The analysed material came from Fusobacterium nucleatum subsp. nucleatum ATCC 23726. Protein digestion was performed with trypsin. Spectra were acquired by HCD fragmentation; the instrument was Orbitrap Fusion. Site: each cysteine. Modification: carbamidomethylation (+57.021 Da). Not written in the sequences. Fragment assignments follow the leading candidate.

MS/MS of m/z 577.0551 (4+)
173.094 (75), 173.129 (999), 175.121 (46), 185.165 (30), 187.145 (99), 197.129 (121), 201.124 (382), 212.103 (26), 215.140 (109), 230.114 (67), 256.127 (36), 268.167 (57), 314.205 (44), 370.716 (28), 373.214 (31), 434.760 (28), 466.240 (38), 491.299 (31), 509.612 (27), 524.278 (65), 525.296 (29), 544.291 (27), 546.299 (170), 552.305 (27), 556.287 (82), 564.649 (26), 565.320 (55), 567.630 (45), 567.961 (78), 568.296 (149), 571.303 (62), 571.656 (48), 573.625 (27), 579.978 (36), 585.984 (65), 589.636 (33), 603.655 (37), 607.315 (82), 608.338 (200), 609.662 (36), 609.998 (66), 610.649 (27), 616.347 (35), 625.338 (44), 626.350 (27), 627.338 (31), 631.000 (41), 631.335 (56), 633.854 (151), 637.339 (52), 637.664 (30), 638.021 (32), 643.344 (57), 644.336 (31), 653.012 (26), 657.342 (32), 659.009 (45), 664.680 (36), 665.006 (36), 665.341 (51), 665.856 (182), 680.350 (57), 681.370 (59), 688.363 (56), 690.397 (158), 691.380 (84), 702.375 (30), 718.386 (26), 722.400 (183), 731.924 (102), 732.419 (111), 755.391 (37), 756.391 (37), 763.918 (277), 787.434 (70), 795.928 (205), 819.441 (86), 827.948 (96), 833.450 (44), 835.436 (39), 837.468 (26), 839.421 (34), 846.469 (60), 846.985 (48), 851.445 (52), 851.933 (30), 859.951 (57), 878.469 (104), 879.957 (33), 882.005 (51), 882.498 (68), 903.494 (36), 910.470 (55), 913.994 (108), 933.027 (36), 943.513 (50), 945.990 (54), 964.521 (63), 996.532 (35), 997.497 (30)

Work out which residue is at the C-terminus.
Arginine [R].

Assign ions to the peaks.
175.121 → y1+
373.214 → y3+
370.716 → y6++
434.760 → y7++
491.299 → y8++
608.338 → y10++
665.856 → y11++
722.400 → y12++
795.928 → y13++
859.951 → y14++
573.625 → y14+++
910.470 → y15++
607.315 → y15+++
945.990 → y16++
631.000 → y16+++
996.532 → y17++
664.680 → y17+++
702.375 → y18+++
201.124 → b2+
314.205 → b3+
633.854 → y11-CH4SO++
657.342 → y11-NH3++
690.397 → y12-CH4SO++
763.918 → y13-CH4SO++
827.948 → y14-CH4SO++
851.445 → y14-NH3++
878.469 → y15-CH4SO++
913.994 → y16-CH4SO++
879.957 → b16-H2O++
173.129 → a2+
631.335 → y16+++ isotope

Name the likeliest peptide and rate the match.
TVITATQM(ox)LDSM(ox)IKNPRPTR - 99%

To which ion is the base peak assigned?
Peak m/z 173.129 -> a2+: the first 2 residues (TV), charge 1+, minus CO.

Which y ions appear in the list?
y1, y3, y6, y7, y8, y10, y11, y12, y13, y14, y15, y16, y17 and y18.

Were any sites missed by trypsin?
The peptide has 1, after K14.